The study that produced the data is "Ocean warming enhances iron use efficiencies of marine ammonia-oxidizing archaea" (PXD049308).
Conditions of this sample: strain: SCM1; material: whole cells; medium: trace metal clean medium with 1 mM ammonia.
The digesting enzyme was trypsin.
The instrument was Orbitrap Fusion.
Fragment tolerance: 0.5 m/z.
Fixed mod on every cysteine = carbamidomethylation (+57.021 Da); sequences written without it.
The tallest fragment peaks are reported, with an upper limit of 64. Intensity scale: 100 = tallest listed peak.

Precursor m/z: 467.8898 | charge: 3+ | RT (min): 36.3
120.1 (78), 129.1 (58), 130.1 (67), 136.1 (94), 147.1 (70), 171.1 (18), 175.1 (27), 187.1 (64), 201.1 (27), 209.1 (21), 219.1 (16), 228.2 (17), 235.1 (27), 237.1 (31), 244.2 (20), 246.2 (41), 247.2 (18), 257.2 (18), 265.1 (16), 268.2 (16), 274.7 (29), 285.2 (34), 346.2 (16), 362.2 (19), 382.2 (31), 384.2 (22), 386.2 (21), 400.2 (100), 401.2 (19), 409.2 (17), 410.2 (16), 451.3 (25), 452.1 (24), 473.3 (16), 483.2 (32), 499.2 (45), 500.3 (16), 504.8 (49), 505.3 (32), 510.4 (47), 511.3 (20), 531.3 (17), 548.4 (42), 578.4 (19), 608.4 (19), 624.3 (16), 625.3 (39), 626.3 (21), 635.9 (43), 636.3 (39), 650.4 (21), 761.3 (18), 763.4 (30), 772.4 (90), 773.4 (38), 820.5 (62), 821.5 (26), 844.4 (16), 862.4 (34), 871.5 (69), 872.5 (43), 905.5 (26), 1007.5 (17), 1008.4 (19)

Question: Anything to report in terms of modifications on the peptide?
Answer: No, none.

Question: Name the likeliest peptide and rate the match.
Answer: MDFHVFDTYVK
Reliability: near certain

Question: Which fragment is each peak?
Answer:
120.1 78 immonium F
129.1 58 y1-H2O
130.1 67 ?
136.1 94 immonium Y
147.1 70 y1
171.1 18 ?
175.1 27 ?
187.1 64 ?
201.1 27 ?
209.1 21 ?
219.1 16 a2
228.2 17 y2-H2O
235.1 27 ?
237.1 31 ?
244.2 20 ?
246.2 41 y2
247.2 18 ?
257.2 18 ?
265.1 16 ?
268.2 16 ?
274.7 29 ?
285.2 34 ?
346.2 16 ?
362.2 19 ?
382.2 31 ?
384.2 22 ?
386.2 21 ?
400.2 100 ?
401.2 19 ?
409.2 17 y3
410.2 16 ?
451.3 25 ?
452.1 24 ?
473.3 16 ?
483.2 32 ?
499.2 45 ?
500.3 16 ?
504.8 49 y8 2+
505.3 32 ?
510.4 47 y4
511.3 20 y4 isotope
531.3 17 b4
548.4 42 ?
578.4 19 y9 2+
608.4 19 y5-NH3
624.3 16 ?
625.3 39 y5
626.3 21 ?
635.9 43 y10 2+
636.3 39 ?
650.4 21 ?
761.3 18 ?
763.4 30 ?
772.4 90 y6
773.4 38 y6 isotope
820.5 62 ?
821.5 26 ?
844.4 16 ?
862.4 34 ?
871.5 69 y7
872.5 43 y7 isotope
905.5 26 ?
1007.5 17 ?
1008.4 19 ?